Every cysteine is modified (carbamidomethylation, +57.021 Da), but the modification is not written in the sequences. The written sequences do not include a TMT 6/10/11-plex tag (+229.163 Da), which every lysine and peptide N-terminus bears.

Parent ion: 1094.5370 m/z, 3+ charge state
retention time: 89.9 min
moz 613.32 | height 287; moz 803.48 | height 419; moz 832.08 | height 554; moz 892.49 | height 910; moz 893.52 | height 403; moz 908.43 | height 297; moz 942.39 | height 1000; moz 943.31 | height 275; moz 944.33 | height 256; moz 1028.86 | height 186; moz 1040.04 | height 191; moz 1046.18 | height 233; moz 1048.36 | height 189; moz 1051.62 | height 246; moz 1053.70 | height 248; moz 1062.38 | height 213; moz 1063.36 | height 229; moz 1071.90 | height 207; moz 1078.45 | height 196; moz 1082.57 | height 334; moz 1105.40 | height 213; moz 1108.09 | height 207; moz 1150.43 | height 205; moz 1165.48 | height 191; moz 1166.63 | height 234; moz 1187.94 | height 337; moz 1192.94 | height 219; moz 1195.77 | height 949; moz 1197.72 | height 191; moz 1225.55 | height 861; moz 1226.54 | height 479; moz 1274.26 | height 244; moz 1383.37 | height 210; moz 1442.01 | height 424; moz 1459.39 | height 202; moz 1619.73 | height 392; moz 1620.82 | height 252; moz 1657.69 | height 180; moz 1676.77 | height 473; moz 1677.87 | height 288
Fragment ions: 613.32 [y13++ or y6-NH3] | 803.48 [y17++] | 832.08 [y18++] | 892.49 [b8] | 893.52 [b8 isotope] | 942.39 [y10] | 943.31 [y10 isotope] | 1028.86 [b20++] | 1062.38 [y22++ or b10] | 1195.77 [y25++] | 1225.55 [y13] | 1226.54 [y13 isotope] | 1274.26 [b26-H2O++] | 1442.01 [y31++] | 1619.73 [b15] | 1620.82 [b15 isotope] | 1676.77 [b16] | 1677.87 [b16 isotope]
Assignment: GLP(ox)GPPGAP(ox)GPQGFQGPPGEPGEPGASGPM(ox)GPR [doubtful]; or GLP(ox)GPP(ox)GAPGPQGFQGPPGEPGEPGASGPM(ox)GPR [doubtful]; or GLP(ox)GP(ox)PGAPGPQGFQGPPGEPGEP(ox)GASGPMGPR [doubtful]
Localization is not certain.
Measured neutral mass: 3280.589 Da

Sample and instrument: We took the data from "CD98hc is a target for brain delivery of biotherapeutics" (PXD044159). The sample originates from Homo sapiens. Proteins were subjected to digestion with trypsin. Instrument: Orbitrap Fusion (fragmentation by CID). Fragment masses are of low resolution, good to about 0.5 m/z.